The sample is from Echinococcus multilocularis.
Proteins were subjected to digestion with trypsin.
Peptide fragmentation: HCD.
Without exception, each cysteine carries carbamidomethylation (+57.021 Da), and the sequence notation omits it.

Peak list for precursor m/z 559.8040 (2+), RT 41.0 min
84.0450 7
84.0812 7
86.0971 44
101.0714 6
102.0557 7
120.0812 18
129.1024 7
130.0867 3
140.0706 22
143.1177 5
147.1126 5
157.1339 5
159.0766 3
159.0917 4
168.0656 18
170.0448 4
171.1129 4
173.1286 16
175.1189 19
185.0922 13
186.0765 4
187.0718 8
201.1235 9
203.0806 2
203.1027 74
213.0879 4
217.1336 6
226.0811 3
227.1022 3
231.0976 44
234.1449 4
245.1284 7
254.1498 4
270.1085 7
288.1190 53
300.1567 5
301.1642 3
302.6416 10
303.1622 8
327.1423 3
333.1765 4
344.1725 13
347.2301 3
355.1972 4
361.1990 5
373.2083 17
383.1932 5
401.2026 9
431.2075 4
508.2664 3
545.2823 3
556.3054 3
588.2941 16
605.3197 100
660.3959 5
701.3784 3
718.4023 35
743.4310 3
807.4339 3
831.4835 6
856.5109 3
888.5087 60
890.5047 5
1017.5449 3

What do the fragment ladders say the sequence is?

Precursor record: m/z 559.8040 | charge 2+ | neutral mass 1117.593 Da.

y fragments, read from the C-terminus, starting with one water and one proton (19.018):
y1 175.1189: +156.1011 = R
y2 361.1990: +186.0801 = W
y3 508.2664: +147.0674 = F
y4 605.3197: +97.0533 = P
y5 718.4023: +113.0826 = L/I
y6 831.4835: +113.0812 = L/I
y7 888.5087: +57.0252 = G
y8 1017.5449: +129.0362 = E
MH+ - last y ion: 101.06 = T

b series, read from the N-terminus, starting from a proton (1.007):
b2 231.0976: +230.0903 = a mass that would fit E + T, or M + V
b3 288.1190: +57.0214 = G
b4 401.2026: +113.0836 = L/I

The peptide TEGLLPFWR is the match, with a theoretical mass of 1117.592 Da. The masses do not tell L from I, so that choice is not read from the ladders.

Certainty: almost certain, 99%
Fragment ions: 605.32 = y_4, 203.10 = a_2, 888.51 = y_7, 288.12 = b_3, 86.10 = imm(L/I), 231.10 = b_2, 718.40 = y_5, 175.12 = y_1, 120.08 = imm(F), 373.21 = a_4, 588.29 = y_4-NH3, 344.17 = y_2-NH3, 401.20 = b_4, 187.07 = int. EG, 303.16 = y_4++, 270.11 = b_3-H2O, 102.06 = imm(E), 84.05 = imm(E-H2O), 245.13 = int. PF, 831.48 = y_6, 217.13 = int. PF-CO, 300.16 = int. EGL, 143.12 = int. GL-CO, 383.19 = b_4-H2O, 361.20 = y_2, 171.11 = int. GL, 431.21 = int. PFW, 159.09 = imm(W), 213.09 = b_2-H2O, 508.27 = y_3, 159.08 = int. EG-CO, 1017.54 = y_8, 701.38 = y_5-NH3